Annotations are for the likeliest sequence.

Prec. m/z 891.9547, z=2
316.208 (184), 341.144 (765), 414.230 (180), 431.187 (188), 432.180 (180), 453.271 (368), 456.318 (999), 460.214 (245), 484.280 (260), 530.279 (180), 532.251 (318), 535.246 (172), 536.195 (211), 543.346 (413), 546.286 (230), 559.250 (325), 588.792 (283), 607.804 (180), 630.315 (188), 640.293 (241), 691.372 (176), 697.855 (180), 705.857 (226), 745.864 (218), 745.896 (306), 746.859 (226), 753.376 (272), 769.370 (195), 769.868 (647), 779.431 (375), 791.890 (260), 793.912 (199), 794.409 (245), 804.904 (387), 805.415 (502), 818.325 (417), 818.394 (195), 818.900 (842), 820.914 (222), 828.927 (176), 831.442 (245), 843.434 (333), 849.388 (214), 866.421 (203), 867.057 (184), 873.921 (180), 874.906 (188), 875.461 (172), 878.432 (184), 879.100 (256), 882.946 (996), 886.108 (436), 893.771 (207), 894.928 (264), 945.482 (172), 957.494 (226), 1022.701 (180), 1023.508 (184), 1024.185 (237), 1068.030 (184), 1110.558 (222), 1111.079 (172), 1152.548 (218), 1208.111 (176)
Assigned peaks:
mz,ion
341.144,b3
456.318,y4
543.346,y5
559.250,b5
769.370,b14++
818.325,b8
818.900,b15++
843.434,y15++
882.946,precursor-H2O++
Possible sequences:
* PQDFAGSDKFFSPLVK (99%)
Modifications: none
Chemical formula: C84H123N19O24
Error: -2.2 ppm
Explained intensity: 29%
Backbone bonds with an ion: 8 of 15
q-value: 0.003
Neutral mass: 1781.895 Da
Stretches of unproven order: Q2-D3, F4-A5, G6-D8, K9-F11, P13-L14

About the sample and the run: The specimen is from Flavobacterium sp. F52. Recorded for this sample: strain: DSM2064 (UW101); material: whole cells; medium: minimal A medium with glucose. Proteins were cut into peptides with trypsin. Data acquired on Orbitrap Fusion.